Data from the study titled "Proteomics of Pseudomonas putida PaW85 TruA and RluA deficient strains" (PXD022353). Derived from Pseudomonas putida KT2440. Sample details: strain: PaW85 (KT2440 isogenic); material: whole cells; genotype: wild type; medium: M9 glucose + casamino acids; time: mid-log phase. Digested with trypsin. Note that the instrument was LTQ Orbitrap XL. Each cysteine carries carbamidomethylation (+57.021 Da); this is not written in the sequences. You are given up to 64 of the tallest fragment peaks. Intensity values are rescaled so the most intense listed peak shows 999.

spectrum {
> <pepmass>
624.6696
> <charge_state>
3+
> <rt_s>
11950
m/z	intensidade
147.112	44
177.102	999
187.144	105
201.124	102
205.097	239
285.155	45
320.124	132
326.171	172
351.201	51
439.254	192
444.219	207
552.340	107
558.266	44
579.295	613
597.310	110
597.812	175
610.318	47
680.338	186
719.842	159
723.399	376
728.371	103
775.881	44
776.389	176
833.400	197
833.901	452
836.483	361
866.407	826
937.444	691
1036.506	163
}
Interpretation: VGQPVELLVAGETPMGFK (99%)
Modified residues: none
Chemical formula: C85H138N20O25S
Precursor error: +0.4 ppm
Intensity explained: 72%
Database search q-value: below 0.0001
From protein: S1 motif domain-containing protein (PP_4563, Q88EA3)
Taxon: Pseudomonas putida
Precursor neutral mass: 1870.987 Da
Order not fixed by the main ion series: V1-Q3, P4-E6, G11-E12, P14-M15, G16-F17
Annotation: 147.112 -> y1; 177.102 -> int GF-28; 205.097 -> int GF; 285.155 -> b3; 326.171 -> int PVE; 351.201 -> y3; 439.254 -> int PVEL; 552.340 -> int PVELL; 579.295 -> y5; 610.318 -> b6; 680.338 -> y6; 723.399 -> b7; 836.483 -> b8; 866.407 -> y8; 937.444 -> y9; 1036.506 -> y10